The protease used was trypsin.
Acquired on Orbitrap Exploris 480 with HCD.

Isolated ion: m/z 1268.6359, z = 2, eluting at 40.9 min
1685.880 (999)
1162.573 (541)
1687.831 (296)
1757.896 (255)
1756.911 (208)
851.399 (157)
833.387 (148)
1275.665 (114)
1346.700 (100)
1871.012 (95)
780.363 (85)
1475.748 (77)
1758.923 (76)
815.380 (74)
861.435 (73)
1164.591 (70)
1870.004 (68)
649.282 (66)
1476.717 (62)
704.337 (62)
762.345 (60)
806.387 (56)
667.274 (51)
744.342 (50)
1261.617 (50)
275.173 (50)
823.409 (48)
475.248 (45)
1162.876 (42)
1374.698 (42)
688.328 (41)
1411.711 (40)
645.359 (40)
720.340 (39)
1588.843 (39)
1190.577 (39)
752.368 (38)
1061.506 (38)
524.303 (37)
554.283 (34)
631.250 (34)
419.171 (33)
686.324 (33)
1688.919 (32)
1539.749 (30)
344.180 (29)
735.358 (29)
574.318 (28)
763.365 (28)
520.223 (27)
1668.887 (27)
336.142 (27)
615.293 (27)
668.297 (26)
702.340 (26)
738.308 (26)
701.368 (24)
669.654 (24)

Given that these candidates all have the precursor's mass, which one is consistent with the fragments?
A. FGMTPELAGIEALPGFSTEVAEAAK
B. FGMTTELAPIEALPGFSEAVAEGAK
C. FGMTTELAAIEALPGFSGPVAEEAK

FGMTTELAPIEALPGFSEAVAEGAK, option B. b and y ions that find a matching peak: 1 for A, 20 for B and 7 for C.

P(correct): 0.99
What each peak is: 275.173 (y3), 336.142 (b3), 344.180 (int. TEL), 419.171 (b4-H2O), 475.248 (y5), 520.223 (b5-H2O), 574.318 (y6), 645.359 (y7), 667.274 (b6), 752.368 (a7), 762.345 (b7-H2O), 780.363 (b7), 823.409 (a8), 833.387 (b8-H2O), 851.399 (b8), 861.435 (y9), 1162.573 (y12), 1190.577 (b11), 1261.617 (b12), 1275.665 (y13), 1346.700 (y14), 1374.698 (b13), 1475.748 (y15), 1588.843 (y16), 1685.880 (y17), 1756.911 (y18), 1870.004 (y19), 1871.012 (y19 M+1)